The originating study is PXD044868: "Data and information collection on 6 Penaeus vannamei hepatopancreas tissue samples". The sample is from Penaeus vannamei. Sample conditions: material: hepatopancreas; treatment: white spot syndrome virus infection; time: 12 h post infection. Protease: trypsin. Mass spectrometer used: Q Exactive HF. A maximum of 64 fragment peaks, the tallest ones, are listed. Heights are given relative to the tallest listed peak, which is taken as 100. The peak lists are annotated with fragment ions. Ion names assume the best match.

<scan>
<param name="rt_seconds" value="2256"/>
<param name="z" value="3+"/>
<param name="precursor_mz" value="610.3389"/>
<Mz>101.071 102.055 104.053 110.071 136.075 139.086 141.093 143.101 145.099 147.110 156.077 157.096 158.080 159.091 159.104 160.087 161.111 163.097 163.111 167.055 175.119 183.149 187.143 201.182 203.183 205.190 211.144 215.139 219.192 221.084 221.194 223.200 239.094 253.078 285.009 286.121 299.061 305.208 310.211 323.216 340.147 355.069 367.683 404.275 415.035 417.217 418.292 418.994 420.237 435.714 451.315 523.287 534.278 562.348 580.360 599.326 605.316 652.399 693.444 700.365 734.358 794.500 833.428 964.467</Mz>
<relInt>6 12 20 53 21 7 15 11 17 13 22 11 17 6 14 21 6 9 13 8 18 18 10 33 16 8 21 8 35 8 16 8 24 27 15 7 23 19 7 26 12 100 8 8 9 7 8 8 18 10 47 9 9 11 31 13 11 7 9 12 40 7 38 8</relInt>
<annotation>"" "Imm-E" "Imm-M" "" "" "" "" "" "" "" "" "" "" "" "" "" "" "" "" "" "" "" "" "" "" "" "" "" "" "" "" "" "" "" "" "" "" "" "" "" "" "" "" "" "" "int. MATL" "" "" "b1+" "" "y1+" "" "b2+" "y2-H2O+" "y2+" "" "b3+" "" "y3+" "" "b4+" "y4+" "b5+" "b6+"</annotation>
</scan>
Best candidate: [iTRAQ8plex]-DNAEVMATLEK[iTRAQ8plex] (confident, 99%)
Modifications: an iTRAQ 8-plex tag on the N-terminus and an iTRAQ 8-plex tag on K11
Matched intensity: 25%
Backbone bonds with an ion: 10 of 10
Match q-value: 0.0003
Protein: Putative ras-related protein Rab-24 (C7M84_017024, A0A3R7SKS6)
Observed mass: 1827.995 Da
Residues whose order the peaks leave open: none